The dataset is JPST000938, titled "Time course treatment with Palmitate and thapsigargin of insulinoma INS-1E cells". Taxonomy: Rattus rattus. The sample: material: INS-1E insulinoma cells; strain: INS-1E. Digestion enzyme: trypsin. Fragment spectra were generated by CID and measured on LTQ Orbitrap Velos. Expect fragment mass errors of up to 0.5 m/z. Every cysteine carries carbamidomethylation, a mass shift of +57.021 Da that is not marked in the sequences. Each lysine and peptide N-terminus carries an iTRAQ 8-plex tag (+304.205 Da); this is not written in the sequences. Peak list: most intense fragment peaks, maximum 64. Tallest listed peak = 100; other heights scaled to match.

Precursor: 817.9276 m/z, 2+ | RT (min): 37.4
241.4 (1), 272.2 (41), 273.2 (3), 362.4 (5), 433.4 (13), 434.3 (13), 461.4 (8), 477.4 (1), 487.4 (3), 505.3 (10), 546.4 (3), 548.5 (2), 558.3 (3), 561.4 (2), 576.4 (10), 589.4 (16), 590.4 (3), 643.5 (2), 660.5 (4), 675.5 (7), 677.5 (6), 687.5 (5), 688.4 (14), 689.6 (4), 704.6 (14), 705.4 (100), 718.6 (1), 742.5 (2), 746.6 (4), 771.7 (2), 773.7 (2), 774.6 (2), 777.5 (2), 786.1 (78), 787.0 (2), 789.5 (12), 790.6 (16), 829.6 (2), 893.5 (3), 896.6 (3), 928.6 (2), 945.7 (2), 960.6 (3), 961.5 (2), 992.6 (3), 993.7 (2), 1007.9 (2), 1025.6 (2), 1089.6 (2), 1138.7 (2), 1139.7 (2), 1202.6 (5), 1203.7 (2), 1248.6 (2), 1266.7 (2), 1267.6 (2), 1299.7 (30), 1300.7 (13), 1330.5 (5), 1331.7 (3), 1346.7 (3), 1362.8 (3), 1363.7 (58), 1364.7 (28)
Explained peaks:
  1363.7 b9
  272.2 y2
  1364.7 b9 iso1
  433.4 b1
  675.5 b3
  1202.6 y10
  746.6 b4
  992.6 b6
  1346.7 b9-NH3
  893.5 b5
  546.4 b2
  960.6 y8
  643.5 y5
  1089.6 y9
  1248.6 b8
  1203.7 y10 iso1
  993.7 b6 iso1
  961.5 y8 iso1
Best match: QLEAM(ox)VQQDPR (confidence 0.99)
Monoisotopic mass: 1633.8401 Da | Precursor error: +0.4 ppm | Intensity explained: 30% | Cleavages seen: 8 of 10 | Neutral mass: 1633.841 Da